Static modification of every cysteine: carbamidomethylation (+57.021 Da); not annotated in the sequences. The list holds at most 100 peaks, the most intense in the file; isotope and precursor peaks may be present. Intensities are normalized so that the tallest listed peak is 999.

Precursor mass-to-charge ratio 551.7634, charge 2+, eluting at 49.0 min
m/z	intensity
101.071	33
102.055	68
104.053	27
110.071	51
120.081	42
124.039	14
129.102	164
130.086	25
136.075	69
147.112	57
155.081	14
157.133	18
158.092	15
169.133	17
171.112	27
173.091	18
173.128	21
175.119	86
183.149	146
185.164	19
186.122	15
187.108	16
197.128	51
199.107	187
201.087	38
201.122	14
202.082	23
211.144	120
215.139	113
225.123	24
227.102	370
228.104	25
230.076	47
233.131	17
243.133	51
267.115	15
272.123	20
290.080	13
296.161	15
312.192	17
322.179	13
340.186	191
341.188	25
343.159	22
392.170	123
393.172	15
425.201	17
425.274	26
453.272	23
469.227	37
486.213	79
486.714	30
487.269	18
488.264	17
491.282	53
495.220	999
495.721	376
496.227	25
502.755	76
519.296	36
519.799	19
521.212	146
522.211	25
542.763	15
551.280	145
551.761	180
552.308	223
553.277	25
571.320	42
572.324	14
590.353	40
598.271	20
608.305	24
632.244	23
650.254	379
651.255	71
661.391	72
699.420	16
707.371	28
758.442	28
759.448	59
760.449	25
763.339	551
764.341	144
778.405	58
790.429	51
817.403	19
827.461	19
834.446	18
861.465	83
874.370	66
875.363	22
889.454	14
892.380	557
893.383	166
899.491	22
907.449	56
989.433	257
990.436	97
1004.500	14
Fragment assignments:
y1 +R	175.12
y3 +GC	392.17
y4 +E	521.21
y5 +E	650.25
y6 +I	763.34
y7 +E	892.38
y8 +P	989.43
y8++	495.22
b2 +LP	211.14
b3 +E	340.19
b4 +I	453.27
y1-NH3	158.09
y5-H2O	632.24
y7-H2O	874.37
y8-H2O++	486.21
b3-H2O	322.18
a2	183.15
a3	312.19
a4	425.27
p-H2O++	542.76
p++	551.76
internal PE-CO	199.11
internal PE	227.10
internal PEIE	469.23
internal PEIEE	598.27
E immonium	102.06
internal PE 13C	228.10
b3 13C	341.19
y3 13C	393.17
y8-H2O++ 13C	486.71
y8++ 13C	495.72
y8++ 13C2	496.23
y4 13C	522.21
y5 13C	651.26
y6 13C	764.34
y7 13C	893.38
y8 13C	990.44
Match: LPEIEEGCR
Confidence: 99%
PTMs: only the fixed ones; Error: -0.2 ppm; Intensity explained: 70%; Cleavages seen: 7 of 8
Likely also present: ELAEAVGSTVK, 2+, precursor 552.30. Ions: y1 147.11, b2 243.13, y5 491.28, y6 590.35, y7 661.39, y8 790.43, y9 861.47

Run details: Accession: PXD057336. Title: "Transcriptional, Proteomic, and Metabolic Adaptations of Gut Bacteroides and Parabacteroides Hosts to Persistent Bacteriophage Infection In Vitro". Proteins were subjected to digestion with trypsin. Precursors were fragmented using HCD; instrument: Orbitrap Exploris 480.